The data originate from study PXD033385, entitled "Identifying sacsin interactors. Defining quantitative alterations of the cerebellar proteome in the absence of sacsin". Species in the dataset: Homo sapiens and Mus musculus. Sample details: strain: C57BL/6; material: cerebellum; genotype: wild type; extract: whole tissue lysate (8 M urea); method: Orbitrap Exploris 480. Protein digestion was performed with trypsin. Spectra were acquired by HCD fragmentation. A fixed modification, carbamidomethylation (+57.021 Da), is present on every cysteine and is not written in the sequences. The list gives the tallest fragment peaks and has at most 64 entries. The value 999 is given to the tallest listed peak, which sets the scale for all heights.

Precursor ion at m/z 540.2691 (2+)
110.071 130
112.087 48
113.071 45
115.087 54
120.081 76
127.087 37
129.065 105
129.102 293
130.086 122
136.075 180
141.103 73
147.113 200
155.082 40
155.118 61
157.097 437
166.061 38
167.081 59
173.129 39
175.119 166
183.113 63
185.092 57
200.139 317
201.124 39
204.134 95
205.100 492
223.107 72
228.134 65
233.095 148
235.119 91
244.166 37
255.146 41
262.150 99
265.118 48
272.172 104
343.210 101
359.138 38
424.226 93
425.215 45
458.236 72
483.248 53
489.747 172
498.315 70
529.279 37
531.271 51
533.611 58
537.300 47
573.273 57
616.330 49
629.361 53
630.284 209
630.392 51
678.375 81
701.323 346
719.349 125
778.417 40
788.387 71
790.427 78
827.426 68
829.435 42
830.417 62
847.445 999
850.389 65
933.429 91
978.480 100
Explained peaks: 147.113 is y1, 630.392 is y5, 790.427 is y6, 847.445 is y7, 424.226 is y7++, 978.480 is y8, 489.747 is y8++, 233.095 is b2, 933.429 is b8, 129.102 is y1-H2O, 130.086 is y1-NH3, 829.435 is y7-H2O, 830.417 is y7-NH3, 701.323 is b6-H2O, 205.100 is a2, 112.087 is immonium R-NH3
Proposed sequence: TMGCIRVDK (0.99)
Calculated monoisotopic mass: 1078.5263 Da
Mass error: -2.5 ppm
Intensity explained: 45%
Bond coverage: 5 of 8
Order taken from the database: I5-D8